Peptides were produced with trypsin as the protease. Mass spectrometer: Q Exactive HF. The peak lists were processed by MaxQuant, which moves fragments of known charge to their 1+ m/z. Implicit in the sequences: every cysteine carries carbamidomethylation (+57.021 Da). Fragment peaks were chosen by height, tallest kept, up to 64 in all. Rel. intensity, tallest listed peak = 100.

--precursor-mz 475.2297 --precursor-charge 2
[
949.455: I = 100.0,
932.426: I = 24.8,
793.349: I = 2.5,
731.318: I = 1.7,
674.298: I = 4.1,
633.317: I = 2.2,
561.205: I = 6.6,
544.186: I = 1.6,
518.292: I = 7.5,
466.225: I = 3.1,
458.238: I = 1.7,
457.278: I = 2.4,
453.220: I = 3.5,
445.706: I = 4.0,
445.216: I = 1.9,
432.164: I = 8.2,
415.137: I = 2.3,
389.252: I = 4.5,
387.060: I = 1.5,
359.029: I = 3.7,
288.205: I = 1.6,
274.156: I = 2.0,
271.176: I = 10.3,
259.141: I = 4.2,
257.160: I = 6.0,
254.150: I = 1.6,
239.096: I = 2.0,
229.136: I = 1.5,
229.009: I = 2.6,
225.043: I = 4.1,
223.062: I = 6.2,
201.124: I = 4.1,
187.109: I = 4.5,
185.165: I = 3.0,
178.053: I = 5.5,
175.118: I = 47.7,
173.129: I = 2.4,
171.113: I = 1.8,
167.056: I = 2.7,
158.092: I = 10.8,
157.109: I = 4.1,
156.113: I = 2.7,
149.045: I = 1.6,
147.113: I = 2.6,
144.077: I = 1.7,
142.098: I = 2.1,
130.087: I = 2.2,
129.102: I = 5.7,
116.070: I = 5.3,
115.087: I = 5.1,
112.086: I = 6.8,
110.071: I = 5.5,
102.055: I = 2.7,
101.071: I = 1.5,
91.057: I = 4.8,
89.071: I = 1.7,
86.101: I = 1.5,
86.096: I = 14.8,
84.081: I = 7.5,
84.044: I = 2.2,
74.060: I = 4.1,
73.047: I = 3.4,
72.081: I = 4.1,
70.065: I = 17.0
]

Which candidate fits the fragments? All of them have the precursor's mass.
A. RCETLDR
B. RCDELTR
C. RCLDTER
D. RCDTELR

Which one? B, RCDELTR.

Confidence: 99%
Peaks accounted for: 175.118 (y1), 389.252 (y3), 518.292 (y4), 633.317 (y5), 793.349 (y6), 432.164 (b3), 561.205 (b4), 674.298 (b5), 157.109 (y1-H2O), 158.092 (y1-NH3), 259.141 (y2-NH3), 415.137 (b3-NH3), 544.186 (b4-NH3), 466.225 (p-H2O 2+), 949.455 (p), 74.060 (imm. T), 84.044 (imm. E-H2O), 86.096 (imm. L/I), 102.055 (imm. E), 112.086 (imm. R-NH3)